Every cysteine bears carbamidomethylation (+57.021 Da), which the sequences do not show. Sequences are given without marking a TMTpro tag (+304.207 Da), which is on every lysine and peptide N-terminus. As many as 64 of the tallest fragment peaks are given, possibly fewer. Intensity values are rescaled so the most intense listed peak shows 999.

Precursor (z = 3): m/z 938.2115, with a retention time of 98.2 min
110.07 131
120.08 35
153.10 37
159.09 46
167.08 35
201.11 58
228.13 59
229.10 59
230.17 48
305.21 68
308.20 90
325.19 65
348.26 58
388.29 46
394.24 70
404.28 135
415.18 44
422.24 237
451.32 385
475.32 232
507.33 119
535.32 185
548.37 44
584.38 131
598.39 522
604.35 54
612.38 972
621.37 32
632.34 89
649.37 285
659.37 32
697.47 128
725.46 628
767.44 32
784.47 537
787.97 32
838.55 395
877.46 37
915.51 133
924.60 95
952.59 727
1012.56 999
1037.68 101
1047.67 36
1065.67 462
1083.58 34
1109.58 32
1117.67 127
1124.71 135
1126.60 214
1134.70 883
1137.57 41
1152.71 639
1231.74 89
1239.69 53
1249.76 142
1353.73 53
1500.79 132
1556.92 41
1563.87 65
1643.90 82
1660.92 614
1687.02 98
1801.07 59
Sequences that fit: {"VAHILNLSPPLNLNPMWFK": "99%"}
Formula: C121[13C]14H212N28[15N]4O30S; Calculated mass: 2811.6119 Da; Error: +0.3 ppm; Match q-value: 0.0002
Marked peaks: H immonium = 110.07 | F immonium = 120.08 | W immonium = 159.09 | PM-CO internal = 201.11 | LN internal = 228.13 | PM internal = 229.10 | tag ion = 305.21 | PPL internal = 308.20 | PLN internal = 325.19 | b1 = 404.28 | PMW internal = 415.18 | PPLN internal = 422.24 | y1 = 451.32 | b2 = 475.32 | PPLNL internal = 535.32 | a3 = 584.38 | y2 = 598.39 | b3 = 612.38 | PPLNLN internal = 649.37 | a4 = 697.47 | b4 = 725.46 | y3-NH3 = 767.44 | y3 = 784.47 | b5 = 838.55 | y4 = 915.51 | a6 = 924.60 | b6 = 952.59 | y5 = 1012.56 | a7 = 1037.68 | b7-H2O = 1047.67 | b7 = 1065.67 | y6-NH3 = 1109.58 | a8 = 1124.71 | y6 = 1126.60 | b8-H2O = 1134.70 | b8 = 1152.71 | b9-H2O = 1231.74 | y7 = 1239.69 | b9 = 1249.76 | y8 = 1353.73 | b12-NH3 = 1556.92 | y10 = 1563.87 | y11-NH3 = 1643.90 | y11 = 1660.92 | b13 = 1687.02 | b14 = 1801.07

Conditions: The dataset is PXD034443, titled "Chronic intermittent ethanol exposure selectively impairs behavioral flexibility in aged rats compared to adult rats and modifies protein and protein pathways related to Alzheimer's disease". The origin of the sample is Rattus norvegicus. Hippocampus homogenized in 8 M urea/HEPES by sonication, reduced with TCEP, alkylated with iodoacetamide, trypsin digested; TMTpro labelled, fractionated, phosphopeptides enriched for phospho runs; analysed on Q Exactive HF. Conditions of this sample: material: hippocampus; time: aged (70 weeks old at start); tmt mix: ethanol gavage and water gavage rats; fraction: 9. The digest was prepared with trypsin. Measurements were performed with Q Exactive HF as the instrument.